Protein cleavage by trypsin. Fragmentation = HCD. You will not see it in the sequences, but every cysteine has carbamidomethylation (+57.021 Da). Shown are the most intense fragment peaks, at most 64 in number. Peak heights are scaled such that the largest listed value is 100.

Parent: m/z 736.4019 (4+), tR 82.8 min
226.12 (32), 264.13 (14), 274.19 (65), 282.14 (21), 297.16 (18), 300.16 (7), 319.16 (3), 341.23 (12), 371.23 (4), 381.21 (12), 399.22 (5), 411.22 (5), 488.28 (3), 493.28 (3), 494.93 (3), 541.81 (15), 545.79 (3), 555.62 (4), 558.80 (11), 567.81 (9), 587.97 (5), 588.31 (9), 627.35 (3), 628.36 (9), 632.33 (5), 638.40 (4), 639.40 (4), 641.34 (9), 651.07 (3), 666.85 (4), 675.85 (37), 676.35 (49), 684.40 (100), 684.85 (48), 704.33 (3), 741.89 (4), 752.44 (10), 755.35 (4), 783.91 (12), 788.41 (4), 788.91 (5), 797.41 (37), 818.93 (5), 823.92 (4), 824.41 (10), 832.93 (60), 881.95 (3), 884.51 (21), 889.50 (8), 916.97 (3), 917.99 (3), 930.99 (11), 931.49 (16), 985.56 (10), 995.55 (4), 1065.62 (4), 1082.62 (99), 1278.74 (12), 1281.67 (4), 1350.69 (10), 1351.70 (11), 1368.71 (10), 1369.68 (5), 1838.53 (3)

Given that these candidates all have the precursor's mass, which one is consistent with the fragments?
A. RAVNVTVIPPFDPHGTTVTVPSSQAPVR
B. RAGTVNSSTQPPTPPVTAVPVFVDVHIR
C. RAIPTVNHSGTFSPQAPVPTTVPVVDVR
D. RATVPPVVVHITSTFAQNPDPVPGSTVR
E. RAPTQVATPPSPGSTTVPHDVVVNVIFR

Best fit: C

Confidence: 99%
Annotation: 226.12 -> internal PQ, 274.19 -> y2, 282.14 -> internal PTT-H2O, 297.16 -> internal PQA, 300.16 -> internal PTT, 341.23 -> b3, 399.22 -> internal VPTT, 411.22 -> internal PVVD, 488.28 -> y4, 493.28 -> internal PQAPV, 541.81 -> y10²⁺, 555.62 -> b16³⁺, 558.80 -> b11-H2O²⁺, 567.81 -> b11²⁺, 587.97 -> b17³⁺, 588.31 -> b17³⁺ 13C, 632.33 -> b12-H2O²⁺, 638.40 -> b6, 641.34 -> b12²⁺, 675.85 -> b13-H2O²⁺, 676.35 -> b13-NH3²⁺, 684.40 -> y6, 684.85 -> b13²⁺, 752.44 -> b7, 788.41 -> b15-H2O²⁺, 788.91 -> b15-NH3²⁺, 797.41 -> b15²⁺, 823.92 -> b16-H2O²⁺, 824.41 -> b16-NH3²⁺, 832.93 -> b16²⁺, 884.51 -> y8, 889.50 -> b8, 930.99 -> b18²⁺, 931.49 -> b18²⁺ 13C, 985.56 -> y9, 1082.62 -> y10, 1278.74 -> y12, 1281.67 -> b12, 1350.69 -> b13-H2O, 1351.70 -> b13-H2O 13C, 1368.71 -> b13